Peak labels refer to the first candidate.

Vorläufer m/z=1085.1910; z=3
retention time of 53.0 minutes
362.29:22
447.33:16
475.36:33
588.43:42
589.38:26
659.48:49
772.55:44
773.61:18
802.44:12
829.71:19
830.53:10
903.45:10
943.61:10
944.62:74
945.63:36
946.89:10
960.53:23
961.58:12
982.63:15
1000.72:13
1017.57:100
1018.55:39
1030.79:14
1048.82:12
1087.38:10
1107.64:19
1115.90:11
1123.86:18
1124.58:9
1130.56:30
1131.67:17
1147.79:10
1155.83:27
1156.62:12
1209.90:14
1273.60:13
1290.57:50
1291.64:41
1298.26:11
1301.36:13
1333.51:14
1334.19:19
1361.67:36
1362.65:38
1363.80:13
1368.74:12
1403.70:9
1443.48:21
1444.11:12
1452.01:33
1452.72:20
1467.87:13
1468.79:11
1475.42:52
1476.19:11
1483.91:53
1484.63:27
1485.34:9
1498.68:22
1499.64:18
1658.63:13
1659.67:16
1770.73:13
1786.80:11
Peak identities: 362.29 = b_1 | 447.33 = a_2 | 475.36 = b_2 | 588.43 = b_3 | 589.38 = y_5 | 659.48 = b_4 | 772.55 = b_5 | 773.61 = b_5 M+1 | 802.44 = y_7 | 829.71 = b_6 or y_15 2+ | 903.45 = y_8 | 943.61 = y_17 2+ | 944.62 = b_7 | 945.63 = b_7 M+1 | 946.89 = b_14 2+ | 960.53 = y_9 | 961.58 = y_9 M+1 | 982.63 = b_15 2+ | 1000.72 = y_18 2+ | 1017.57 = y_10 | 1018.55 = y_10 M+1 | 1107.64 = b_8 | 1130.56 = y_11 | 1131.67 = y_11 M+1 | 1147.79 = b_18 2+ | 1155.83 = y_20 2+ | 1273.60 = y_12-NH3 | 1290.57 = y_12 | 1291.64 = y_12 M+1 | 1298.26 = y_23 2+ | 1333.51 = b_22 2+ or y_24 2+ | 1361.67 = y_13 or b_23 2+ | 1368.74 = b_10 | 1467.87 = b_11 | 1468.79 = b_11 M+1 | 1483.91 = b_25 2+ | 1498.68 = y_14 | 1499.64 = y_14 M+1 | 1658.63 = y_15 | 1659.67 = y_15 M+1 | 1786.80 = y_16
Hits:
1. [+304.2054]-GLLALGDYM[+15.9949]NVQC[+57.0215]HAC[+57.0215]IGGTNVGEDIR - very high
Molecular formula: C129[13C]7H221N40[15N]O45S3; Error: -3.7 ppm; Share of listed intensity explained: 73%; Backbone bonds with an ion: 21 of 26; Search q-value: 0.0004; Source protein: Eukaryotic initiation factor 4A-III (Eif4a3, Q3B8Q2); Residues: 125-151; Stretches of unproven order: G6-D7, N21-V22, G23-D25, I26-R27

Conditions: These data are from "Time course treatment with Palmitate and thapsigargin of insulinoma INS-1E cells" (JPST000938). Taxonomy: Rattus rattus. The sample: material: INS-1E insulinoma cells; strain: INS-1E. Protein cleavage by trypsin. Instrument: LTQ Orbitrap Velos (fragmentation by CID). Fragments were measured at unit resolution, so match them within 0.5 m/z.